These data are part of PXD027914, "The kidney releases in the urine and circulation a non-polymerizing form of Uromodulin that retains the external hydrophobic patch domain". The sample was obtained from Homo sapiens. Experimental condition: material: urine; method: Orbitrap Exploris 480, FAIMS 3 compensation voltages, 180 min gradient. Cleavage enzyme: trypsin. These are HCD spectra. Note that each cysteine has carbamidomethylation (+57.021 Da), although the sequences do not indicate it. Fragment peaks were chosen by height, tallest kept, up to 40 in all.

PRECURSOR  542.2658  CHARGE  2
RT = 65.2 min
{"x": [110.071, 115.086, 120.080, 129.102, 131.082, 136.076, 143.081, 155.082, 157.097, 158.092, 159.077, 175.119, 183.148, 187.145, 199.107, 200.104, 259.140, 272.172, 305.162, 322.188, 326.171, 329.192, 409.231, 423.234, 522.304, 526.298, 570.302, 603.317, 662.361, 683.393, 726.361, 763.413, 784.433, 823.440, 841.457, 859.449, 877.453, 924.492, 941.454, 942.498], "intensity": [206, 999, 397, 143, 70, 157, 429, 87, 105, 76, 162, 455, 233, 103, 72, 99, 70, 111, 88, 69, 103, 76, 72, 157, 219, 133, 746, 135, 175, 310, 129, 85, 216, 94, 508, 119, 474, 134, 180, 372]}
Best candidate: (+43.01)-VGGTGM(+15.99)FTVR
ID confidence: 0.90
Mass error: -0.8 ppm; Share of listed intensity explained: 45%; Bond coverage: 5 of 9; From protein: Uromodulin (UMOD, P07911); Organism: Homo sapiens; Measured neutral mass: 1082.517 Da
Peak assignments:
115.086	a1
120.080	Imm-F
143.081	b1
158.092	y1-17
175.119	y1
200.104	b2
326.171	y5-18^2+
522.304	y4
662.361	y6-64
726.361	y6
763.413	y7-64
877.453	y9-64
941.454	y9